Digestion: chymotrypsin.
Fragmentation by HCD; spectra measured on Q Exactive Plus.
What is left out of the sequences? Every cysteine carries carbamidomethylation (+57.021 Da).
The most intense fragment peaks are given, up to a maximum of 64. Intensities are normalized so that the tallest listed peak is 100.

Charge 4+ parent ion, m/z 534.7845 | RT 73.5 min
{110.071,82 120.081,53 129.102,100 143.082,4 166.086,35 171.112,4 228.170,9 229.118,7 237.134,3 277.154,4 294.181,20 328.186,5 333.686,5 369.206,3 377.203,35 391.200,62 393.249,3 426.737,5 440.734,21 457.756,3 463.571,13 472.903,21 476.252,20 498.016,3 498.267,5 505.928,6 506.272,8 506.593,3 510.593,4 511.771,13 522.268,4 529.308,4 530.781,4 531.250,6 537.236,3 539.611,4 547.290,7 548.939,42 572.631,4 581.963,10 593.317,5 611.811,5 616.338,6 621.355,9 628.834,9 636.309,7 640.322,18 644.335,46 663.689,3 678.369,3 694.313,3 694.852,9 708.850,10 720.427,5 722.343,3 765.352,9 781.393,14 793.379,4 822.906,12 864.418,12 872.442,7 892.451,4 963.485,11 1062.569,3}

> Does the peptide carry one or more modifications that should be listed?
None.

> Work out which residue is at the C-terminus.
Phenylalanine [F].

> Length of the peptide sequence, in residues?
20 amino acid residues.

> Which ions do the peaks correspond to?
y(1)+ = 166.086 | y(2)+ = 294.181 | y(3)+ = 393.249 | y(5)+ = 621.355 | y(6)+ = 720.427 | y(8)++ = 457.756 | y(11)++ = 593.317 | y(12)++ = 628.834 | y(13)++ = 678.369 | y(14)+++ = 498.267 | b(5)+ = 531.250 | b(6)+ = 644.335 | b(7)+ = 781.393 | b(7)++ = 391.200 | b(8)++ = 440.734 | b(9)++ = 476.252 | b(10)++ = 511.771 | b(11)++ = 547.290 | b(12)++ = 611.811 | b(13)++ = 640.322 | b(14)++ = 708.850 | b(14)+++ = 472.903 | b(15)+++ = 505.928 | b(16)++ = 822.906 | b(16)+++ = 548.939 | b(17)++ = 872.442 | b(17)+++ = 581.963 | y(2)-NH3+ = 277.154 | a(6)+ = 616.338 | AA internal = 143.082 | VA internal = 171.112 | VK internal = 228.170 | VE internal = 229.118 | HV internal = 237.134 | VEV internal = 328.186 | imm(H) = 110.071 | imm(F) = 120.081

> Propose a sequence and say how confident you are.
- DSRTALHVAAAEGHVEVVKF, firm

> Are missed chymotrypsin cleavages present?
After L6; 1 in total.

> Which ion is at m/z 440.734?
The ion at m/z 440.734 is b(8)++, corresponding to the first 8 residues (DSRTALHV), charge 2+.